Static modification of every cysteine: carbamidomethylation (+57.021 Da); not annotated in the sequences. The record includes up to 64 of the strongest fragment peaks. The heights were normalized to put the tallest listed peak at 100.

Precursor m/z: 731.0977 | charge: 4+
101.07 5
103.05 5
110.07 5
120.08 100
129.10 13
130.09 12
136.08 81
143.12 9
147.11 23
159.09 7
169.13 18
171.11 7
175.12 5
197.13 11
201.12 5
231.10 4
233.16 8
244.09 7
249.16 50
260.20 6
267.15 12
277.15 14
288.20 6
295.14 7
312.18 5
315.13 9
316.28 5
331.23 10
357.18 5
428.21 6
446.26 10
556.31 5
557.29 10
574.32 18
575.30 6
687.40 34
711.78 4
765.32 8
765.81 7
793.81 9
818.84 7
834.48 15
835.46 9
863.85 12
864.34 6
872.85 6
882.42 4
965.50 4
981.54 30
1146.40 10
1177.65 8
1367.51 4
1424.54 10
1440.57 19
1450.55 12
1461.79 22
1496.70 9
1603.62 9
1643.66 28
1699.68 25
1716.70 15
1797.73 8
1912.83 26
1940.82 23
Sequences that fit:
1) IYTEEGNWDLVGNNTPVFFIQDAIK with a calcium ion in place of two protons (+37.947 Da); the site is not settled (90%)
Precursor neutral mass: 2920.362 Da
Ions assigned: 147.11 y1 +K, 260.20 y2 +I, 331.23 y3 +A, 446.26 y4 +D, 574.32 y5 +Q, 687.40 y6 +I, 834.48 y7 +F, 981.54 y8 +F, 1177.65 y10 +PV, 277.15 b2 +IY, 1146.40 b9, 1643.66 b14, 1940.82 b17 +TPV, 129.10 y1-H2O, 130.09 y1-NH3, 556.31 y5-H2O, 557.29 y5-NH3, 249.16 a2, 1912.83 a17, 169.13 PV-CO internal, 197.13 PV internal, 244.09 QD internal, 267.15 FF-CO internal, 295.14 FF internal, 315.13 QDA internal, 357.18 IQD internal, 428.21 IQDA internal, 101.07 imm(Q), 120.08 imm(F), 136.08 imm(Y), 159.09 imm(W)

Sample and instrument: Digestion: trypsin. Acquired on Q Exactive. Multiply charged fragments may be listed at their singly charged m/z, since the data were charge-deconvoluted.